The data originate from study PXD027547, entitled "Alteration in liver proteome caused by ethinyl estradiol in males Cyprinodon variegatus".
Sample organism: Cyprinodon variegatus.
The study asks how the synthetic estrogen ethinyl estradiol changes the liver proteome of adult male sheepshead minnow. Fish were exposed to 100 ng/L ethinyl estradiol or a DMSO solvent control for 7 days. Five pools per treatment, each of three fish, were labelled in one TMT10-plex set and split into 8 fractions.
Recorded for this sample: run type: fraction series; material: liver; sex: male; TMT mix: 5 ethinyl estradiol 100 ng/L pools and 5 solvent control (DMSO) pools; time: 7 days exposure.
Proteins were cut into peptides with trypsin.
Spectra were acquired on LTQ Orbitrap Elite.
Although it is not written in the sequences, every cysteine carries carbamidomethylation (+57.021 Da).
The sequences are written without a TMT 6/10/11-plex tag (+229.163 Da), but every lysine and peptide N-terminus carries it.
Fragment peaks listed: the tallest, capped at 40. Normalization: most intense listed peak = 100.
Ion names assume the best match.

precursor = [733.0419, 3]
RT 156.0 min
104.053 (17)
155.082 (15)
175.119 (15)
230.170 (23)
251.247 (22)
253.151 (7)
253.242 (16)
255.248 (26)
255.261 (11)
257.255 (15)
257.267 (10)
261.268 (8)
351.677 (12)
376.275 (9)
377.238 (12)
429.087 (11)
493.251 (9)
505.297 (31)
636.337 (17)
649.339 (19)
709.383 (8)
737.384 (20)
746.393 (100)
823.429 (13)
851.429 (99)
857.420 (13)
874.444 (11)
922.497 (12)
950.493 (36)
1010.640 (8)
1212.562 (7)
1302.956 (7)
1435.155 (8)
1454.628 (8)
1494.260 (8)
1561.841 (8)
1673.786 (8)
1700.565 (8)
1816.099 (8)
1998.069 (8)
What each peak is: 175.119 -> y1 +R, 493.251 -> y4 +NGF, 649.339 -> y6 +GV, 746.393 -> y7 +P, 874.444 -> y8 +Q, 377.238 -> b1 +F, 505.297 -> b2 +Q, 636.337 -> b3 +M, 737.384 -> b4 +T, 851.429 -> b5 +N, 950.493 -> b6 +V, 857.420 -> y8-NH3, 823.429 -> a5, 922.497 -> a6, 155.082 -> internal-PG, 104.053 -> imm M, 230.170 -> whole tag
Leading candidate: FQMTNVMELQPGVNGFR
Assignment confidence: almost certain, 99%
Other contenders: none
Mods: only the fixed ones
Chemical formula: C94[13C]4H154N25[15N]O27S2
Calculated mass: 2196.1023 Da
Mass error: +0.7 ppm
Backbone bonds with an ion: 11 of 16
Species: Cyprinodon variegatus